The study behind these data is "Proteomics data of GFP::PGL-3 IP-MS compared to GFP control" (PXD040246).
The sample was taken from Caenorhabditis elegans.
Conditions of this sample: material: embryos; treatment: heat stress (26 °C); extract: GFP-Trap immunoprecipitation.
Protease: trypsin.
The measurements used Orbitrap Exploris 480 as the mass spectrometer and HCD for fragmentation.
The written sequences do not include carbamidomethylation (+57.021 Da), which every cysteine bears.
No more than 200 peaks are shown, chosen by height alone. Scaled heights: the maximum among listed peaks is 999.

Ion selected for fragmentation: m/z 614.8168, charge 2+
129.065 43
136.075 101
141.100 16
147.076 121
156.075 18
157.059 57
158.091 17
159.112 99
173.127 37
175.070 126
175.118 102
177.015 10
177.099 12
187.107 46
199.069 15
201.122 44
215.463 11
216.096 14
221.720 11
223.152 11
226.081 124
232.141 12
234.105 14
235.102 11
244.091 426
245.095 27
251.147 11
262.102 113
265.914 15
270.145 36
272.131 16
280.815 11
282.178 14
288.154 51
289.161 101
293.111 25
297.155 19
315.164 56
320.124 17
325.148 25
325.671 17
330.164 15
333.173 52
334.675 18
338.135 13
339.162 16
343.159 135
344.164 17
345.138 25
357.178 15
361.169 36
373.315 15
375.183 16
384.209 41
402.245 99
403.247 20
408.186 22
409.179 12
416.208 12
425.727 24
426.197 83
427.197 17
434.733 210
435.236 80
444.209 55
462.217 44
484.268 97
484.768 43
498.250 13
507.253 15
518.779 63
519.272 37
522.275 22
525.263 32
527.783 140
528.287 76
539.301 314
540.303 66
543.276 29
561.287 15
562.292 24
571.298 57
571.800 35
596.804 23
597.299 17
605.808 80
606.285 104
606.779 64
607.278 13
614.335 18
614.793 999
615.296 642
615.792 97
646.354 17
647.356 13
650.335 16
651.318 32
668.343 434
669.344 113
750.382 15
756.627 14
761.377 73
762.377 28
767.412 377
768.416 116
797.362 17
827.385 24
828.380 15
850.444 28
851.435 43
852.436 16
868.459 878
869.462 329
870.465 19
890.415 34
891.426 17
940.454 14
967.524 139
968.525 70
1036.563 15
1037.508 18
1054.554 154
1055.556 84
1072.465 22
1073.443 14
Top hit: SSSVTVEHINR
Certainty: 99%
Elemental formula: C50H85N17O19
Intensity explained: 67%
Bonds covered: 10 of 10
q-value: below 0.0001
Species: Caenorhabditis elegans
Precursor neutral mass: 1227.619 Da
Order not fixed by the main ion series: none
Fragment ions: 147.076: a2, 157.059: b2-H2O, 158.091: y1-NH3, 159.112: internal SV-CO, 173.127: internal VT-CO, 175.070: b2, 175.118: y1, 187.107: internal SV, 201.122: internal VT, 223.152: internal HI-CO, 234.105: a3, 244.091: b3-H2O, 245.095: b3-H2O isotope, 251.147: internal HI, 262.102: b3, 270.145: internal SVT-H2O, 272.131: y2-NH3, 288.154: internal SVT, 289.161: y2, 325.671: y5-H2O 2+, 330.164: internal TVE, 333.173: a4, 334.675: y5 2+, 343.159: b4-H2O, 344.164: b4-H2O isotope, 361.169: b4, 375.183: internal SSVT, 384.209: y6 2+, 402.245: y3, 403.247: y3 isotope, 425.727: y7-H2O 2+, 434.733: y7 2+, 435.236: y7 2+ isotope, 444.209: b5-H2O, 462.217: b5, 484.268: y8 2+, 484.768: y8 2+ isotope, 518.779: y9-H2O 2+, 519.272: y9-NH3 2+, 522.275: y4-NH3, 527.783: y9 2+, 528.287: y9 2+ isotope, 539.301: y4, 540.303: y4 isotope, 543.276: b6-H2O, 561.287: b6, 562.292: y10-H2O 2+, 571.298: y10 2+, 571.800: y10 2+ isotope, 605.808: p-H2O 2+, 650.335: y5-H2O, 651.318: y5-NH3, 668.343: y5, 669.344: y5 isotope, 750.382: y6-NH3, 767.412: y6, 768.416: y6 isotope, 827.385: b8, 850.444: y7-H2O, 851.435: y7-NH3, 852.436: y7-NH3 isotope, 868.459: y7, 869.462: y7 isotope, 870.465: y7 2nd isotope, 967.524: y8, 968.525: y8 isotope, 1054.554: y9, 1055.556: y9 isotope